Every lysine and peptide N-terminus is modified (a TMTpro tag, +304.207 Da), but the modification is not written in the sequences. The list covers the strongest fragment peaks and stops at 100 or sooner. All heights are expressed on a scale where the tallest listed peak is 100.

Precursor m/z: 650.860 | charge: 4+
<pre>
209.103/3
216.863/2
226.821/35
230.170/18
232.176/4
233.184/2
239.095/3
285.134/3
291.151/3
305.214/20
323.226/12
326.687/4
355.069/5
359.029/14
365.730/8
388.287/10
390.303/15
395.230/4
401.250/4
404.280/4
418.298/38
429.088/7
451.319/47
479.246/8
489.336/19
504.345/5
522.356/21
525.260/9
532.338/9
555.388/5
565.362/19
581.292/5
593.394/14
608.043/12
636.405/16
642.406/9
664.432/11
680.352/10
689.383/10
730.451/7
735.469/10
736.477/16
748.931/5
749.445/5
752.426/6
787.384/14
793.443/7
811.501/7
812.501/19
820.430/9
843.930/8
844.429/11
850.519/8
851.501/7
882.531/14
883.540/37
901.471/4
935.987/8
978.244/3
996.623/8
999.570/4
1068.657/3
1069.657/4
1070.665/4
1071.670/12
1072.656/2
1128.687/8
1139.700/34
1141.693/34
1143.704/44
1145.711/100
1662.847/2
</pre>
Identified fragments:
y1 +K 451.319
y2 +A 522.356
y3 +A 593.394
y4 +H 730.451
y4 2+ 365.730
y5 2+ +A 401.250
y11 2+ 748.931
b5 689.383
b6 +M 820.430
b7 2+ +H 479.246
b12 2+ 787.384
b12 3+ 525.260
b13 2+ +L 843.930
b15 2+ +IA 935.987
y2-H2O 504.345
intact tag 305.214
b13 2+ 13C 844.429
Leading candidate: ANAGAMHFHFGQLIAHAAK (confidence 99%)
Elemental formula: C106[13C]14H184N30[15N]4O28S | Monoisotopic mass: 2599.4091 Da | Share of listed intensity explained: 23% | Bond coverage: 11 of 18 | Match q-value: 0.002 | Species: Bdellovibrio bacteriovorus | Residues the ladder does not order: A1-A5, H9-Q12

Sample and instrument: The specimen is from Bdellovibrio bacteriovorus HD100. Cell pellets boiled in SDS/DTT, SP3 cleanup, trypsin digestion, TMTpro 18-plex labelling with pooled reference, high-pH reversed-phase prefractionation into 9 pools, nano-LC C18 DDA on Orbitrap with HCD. Sample details: strain: HD100 and K-12 MG1655; material: cell pellet; genotype: wild type; medium: Ca/HEPES buffer. Protease for the digest: trypsin. What were the spectra measured on? Orbitrap Fusion Lumos.